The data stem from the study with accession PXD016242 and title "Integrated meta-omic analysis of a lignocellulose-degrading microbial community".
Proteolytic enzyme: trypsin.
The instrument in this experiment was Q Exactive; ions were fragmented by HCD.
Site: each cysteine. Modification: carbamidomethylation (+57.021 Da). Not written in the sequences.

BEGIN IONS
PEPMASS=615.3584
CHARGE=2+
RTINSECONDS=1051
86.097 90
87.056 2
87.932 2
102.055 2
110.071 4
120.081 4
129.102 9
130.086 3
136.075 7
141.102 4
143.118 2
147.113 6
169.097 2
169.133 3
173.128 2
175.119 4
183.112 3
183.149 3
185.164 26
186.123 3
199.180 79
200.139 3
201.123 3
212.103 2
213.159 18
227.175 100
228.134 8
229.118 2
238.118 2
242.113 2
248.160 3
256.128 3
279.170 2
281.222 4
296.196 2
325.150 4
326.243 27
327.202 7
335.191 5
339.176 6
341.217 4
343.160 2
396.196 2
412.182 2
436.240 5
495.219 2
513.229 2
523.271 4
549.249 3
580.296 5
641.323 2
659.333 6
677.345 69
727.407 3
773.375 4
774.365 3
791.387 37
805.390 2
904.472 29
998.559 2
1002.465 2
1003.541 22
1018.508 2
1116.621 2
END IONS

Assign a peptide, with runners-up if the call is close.
ILVINPGSTSTK
Confidence: confident, 99%
Other candidates: none

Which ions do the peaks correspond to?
[(147.113, "y1"), (248.160, "y2"), (335.191, "y3"), (436.240, "y4"), (523.271, "y5"), (580.296, "y6"), (677.345, "y7"), (339.176, "y7++"), (791.387, "y8"), (396.196, "y8++"), (904.472, "y9"), (1003.541, "y10"), (1116.621, "y11"), (227.175, "b2"), (326.243, "b3"), (129.102, "y1-H2O"), (130.086, "y1-NH3"), (659.333, "y7-H2O"), (773.375, "y8-H2O"), (774.365, "y8-NH3"), (199.180, "a2"), (185.164, "LV-CO internal"), (200.139, "IN-CO internal"), (212.103, "NP internal"), (213.159, "LV internal"), (228.134, "IN internal"), (242.113, "PGS internal"), (327.202, "VIN internal"), (343.160, "PGST internal"), (86.097, "Imm-L/I"), (87.056, "Imm-N")]